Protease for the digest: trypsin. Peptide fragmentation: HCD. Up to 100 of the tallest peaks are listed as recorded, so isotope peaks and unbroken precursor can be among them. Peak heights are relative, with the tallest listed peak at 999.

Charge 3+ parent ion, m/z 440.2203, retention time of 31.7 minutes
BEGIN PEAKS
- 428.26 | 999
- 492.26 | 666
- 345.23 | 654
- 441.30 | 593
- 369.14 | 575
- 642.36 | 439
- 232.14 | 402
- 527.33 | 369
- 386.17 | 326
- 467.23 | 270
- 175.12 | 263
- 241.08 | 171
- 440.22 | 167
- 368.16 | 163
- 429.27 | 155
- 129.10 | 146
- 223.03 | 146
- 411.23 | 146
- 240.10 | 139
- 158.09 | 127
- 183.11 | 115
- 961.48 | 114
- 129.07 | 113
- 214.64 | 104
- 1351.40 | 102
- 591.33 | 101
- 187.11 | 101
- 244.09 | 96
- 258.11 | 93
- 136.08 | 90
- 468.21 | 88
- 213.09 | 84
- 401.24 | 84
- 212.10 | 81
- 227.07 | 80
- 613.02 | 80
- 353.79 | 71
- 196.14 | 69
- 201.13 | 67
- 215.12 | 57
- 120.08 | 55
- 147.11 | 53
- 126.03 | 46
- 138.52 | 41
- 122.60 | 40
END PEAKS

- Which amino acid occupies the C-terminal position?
  Arginine, R.

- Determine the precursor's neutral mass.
  It is 1317.639 Da, since (m/z − 1.00728) × 3 gives that value.

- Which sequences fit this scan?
  QEQVQDVM[Oxidation]LGR (prob. 99%)

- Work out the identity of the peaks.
  y1-NH3 158.09, y1 175.12, y2-NH3 215.12, y2 232.14, b2-H2O 240.10, b2-NH3 241.08, int(QD) 244.09, b2 258.11, y3 345.23, b3-H2O 368.16, b3-NH3 369.14, b3 386.17, y4-CH4SO 428.26, y4-CH4SO M+1 429.27, b4-H2O 467.23, b4-NH3 468.21, y4 492.26, y5-CH4SO 527.33, y5 591.33, y6-CH4SO 642.36

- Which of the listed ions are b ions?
  b2 and b3.

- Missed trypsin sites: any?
  No missed cleavages.